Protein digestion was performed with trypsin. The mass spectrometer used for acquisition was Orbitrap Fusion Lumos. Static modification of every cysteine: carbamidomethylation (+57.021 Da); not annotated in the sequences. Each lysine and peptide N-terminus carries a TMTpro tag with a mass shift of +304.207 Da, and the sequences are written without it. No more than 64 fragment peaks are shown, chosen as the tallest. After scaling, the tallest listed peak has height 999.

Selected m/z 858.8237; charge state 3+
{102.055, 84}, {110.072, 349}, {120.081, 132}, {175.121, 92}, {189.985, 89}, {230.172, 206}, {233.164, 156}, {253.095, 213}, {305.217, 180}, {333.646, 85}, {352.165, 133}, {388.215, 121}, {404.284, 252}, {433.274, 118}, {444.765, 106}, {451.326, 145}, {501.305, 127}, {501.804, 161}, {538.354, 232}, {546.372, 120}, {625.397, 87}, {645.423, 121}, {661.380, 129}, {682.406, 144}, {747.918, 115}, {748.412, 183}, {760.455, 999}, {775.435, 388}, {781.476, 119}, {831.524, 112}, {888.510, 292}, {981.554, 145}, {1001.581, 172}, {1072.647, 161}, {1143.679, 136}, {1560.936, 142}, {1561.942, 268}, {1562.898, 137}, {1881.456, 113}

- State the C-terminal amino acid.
  That is lysine (K).

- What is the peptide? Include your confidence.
  - QLDNILAAVHDVLNESSK (confidence 0.99)

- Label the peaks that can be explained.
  {"102.055": "immonium E", "110.072": "immonium H", "305.217": "intact tag", "352.165": "int. VHD", "433.274": "b1", "451.326": "y1", "538.354": "y2", "661.380": "b3", "747.918": "b11^2", "775.435": "b4", "888.510": "b5", "981.554": "y6", "1001.581": "b6", "1072.647": "b7", "1143.679": "b8"}

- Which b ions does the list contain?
  b1, b3, b4, b5, b6, b7, b8 and b11.

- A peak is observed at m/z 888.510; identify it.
  m/z 888.510 is labelled b5, which refers to the first 5 residues (QLDNI), charge 1+.

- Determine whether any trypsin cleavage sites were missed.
  None.